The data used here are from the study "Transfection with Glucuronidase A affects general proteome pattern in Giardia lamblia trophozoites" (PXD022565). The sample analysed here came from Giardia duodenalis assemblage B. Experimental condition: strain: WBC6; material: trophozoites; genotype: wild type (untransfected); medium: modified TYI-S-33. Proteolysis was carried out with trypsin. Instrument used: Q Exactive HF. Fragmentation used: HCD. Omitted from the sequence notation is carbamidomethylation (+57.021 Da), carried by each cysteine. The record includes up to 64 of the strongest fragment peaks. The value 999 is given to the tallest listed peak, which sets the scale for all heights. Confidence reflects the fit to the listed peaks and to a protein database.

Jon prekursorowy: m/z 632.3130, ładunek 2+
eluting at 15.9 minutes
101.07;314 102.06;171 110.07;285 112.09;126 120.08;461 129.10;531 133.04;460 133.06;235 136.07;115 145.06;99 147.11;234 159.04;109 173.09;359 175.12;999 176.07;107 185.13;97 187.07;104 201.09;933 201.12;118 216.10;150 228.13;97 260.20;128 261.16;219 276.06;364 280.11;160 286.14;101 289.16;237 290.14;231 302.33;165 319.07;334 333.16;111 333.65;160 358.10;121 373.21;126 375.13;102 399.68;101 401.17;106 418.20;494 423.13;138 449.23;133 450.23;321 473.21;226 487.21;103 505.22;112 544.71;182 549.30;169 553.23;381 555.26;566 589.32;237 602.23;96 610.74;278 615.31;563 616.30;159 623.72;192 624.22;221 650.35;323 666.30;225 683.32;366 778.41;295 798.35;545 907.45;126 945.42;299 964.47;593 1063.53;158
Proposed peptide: AEVGEQTVSTSR, 99%
PTMs: none
Chemical formula: C50H86N16O22
Calculated monoisotopic mass: 1262.6103 Da
Intensity explained: 30%
Cleavages seen: 8 of 11
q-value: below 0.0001
Precursor neutral mass: 1262.611 Da
Matched peaks: 175.12 (y1) | 201.09 (b2) | 964.47 (y9) | 173.09 (a2) | 650.35 (y6) | 450.23 (y4) | 101.07 (immonium Q) | 778.41 (y7) | 102.06 (immonium E) | 549.30 (y5) | 1063.53 (y10) | 112.09 (immonium R-17) | 907.45 (y8) | 286.14 (internal EVG)